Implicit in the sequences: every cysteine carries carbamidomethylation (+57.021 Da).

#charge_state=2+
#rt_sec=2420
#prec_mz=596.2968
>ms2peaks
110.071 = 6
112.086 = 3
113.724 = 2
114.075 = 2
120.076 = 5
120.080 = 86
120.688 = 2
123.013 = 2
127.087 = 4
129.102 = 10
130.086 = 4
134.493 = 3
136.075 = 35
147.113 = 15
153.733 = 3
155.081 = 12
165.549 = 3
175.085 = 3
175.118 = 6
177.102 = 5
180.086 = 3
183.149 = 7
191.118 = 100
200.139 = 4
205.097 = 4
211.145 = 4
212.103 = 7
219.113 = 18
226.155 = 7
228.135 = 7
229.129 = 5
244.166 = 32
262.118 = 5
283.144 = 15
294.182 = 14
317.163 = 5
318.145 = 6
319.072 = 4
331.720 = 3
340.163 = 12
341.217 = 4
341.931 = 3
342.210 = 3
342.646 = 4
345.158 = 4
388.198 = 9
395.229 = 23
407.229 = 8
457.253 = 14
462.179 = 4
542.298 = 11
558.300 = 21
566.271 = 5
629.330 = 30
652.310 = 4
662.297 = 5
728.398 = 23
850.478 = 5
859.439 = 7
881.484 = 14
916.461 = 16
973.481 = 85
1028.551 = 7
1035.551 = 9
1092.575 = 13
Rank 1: AFGGMVSFTFK (99%)
Modifications: none
Elemental formula: C57H82N12O14S
Calculated mass: 1190.5794 Da
Precursor mass error: -0.3 ppm
Matched intensity: 57%
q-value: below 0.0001
Protein match: Cystathionine gamma-lyase (Fjoh_0710, A5FM18)
Organism: Flavobacterium johnsoniae
Observed mass: 1190.579 Da
Order not fixed by the main ion series: A1-F2
Peak assignments: a2 = 191.118 | immonium F = 120.080 | y9 = 973.481 | y5 = 629.330 | y6 = 728.398 | y3 = 395.229 | b2 = 219.113 | y8 = 916.461 | y1 = 147.113 | y2 = 294.182 | y4 = 542.298 | y1-H2O = 129.102 | y7 = 859.439 | internal FGG = 262.118 | internal FG-CO = 177.102 | internal FG = 205.097 | y1-NH3 = 130.086 | internal GGMV = 345.158

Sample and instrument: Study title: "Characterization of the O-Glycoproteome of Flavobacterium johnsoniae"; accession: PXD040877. This one is from Flavobacterium johnsoniae UW101. The sample: strain: UW101; extract: SDS-PAGE gel bands, trypsin digest. The sample was digested using trypsin. Data acquired on Orbitrap Fusion Lumos.